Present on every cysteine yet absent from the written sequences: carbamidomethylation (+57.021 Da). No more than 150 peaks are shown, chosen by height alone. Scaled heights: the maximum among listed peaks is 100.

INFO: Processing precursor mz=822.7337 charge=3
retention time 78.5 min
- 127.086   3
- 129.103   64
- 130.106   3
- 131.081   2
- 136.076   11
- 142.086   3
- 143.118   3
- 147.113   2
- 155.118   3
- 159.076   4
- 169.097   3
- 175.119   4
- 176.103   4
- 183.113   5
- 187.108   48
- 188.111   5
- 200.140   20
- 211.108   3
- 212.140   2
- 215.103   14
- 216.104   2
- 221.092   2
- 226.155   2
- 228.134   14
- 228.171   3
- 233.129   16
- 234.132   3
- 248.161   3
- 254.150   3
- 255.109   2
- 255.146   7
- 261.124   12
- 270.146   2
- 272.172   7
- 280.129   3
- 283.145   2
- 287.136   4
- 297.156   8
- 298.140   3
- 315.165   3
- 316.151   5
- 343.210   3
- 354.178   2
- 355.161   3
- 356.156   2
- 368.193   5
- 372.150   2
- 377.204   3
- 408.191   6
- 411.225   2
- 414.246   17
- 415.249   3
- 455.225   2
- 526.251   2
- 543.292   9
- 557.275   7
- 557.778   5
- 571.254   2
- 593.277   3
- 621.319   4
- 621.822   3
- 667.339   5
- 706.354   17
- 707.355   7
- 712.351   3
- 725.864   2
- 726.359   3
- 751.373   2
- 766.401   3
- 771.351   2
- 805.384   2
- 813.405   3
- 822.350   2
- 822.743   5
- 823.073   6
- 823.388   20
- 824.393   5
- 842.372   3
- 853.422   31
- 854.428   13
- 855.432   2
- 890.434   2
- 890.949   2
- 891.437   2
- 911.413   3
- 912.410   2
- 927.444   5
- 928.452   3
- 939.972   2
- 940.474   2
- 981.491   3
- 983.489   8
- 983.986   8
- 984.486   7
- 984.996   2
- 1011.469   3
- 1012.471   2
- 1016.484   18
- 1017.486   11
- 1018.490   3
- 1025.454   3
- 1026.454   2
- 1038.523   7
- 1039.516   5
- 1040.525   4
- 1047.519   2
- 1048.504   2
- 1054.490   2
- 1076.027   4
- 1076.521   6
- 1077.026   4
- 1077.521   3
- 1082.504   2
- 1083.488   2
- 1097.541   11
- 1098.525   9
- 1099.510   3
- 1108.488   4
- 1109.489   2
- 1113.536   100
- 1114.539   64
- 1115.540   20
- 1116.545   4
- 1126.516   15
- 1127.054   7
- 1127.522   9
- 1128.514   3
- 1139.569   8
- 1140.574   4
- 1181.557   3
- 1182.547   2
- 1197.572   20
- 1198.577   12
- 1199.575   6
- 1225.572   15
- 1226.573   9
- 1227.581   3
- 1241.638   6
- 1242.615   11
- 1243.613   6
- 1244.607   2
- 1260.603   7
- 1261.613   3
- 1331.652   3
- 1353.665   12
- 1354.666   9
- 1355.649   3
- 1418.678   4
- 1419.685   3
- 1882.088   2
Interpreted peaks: -
Top candidate: no confident match
Observed mass: 2465.179 Da

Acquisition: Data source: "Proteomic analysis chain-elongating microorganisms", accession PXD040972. The sample: organism: Clostridium kluyveri-dominated enrichment culture; material: cell pellet; medium: mineral medium. The protease used was trypsin. Instrument used: Q Exactive. Fragmentation used: HCD.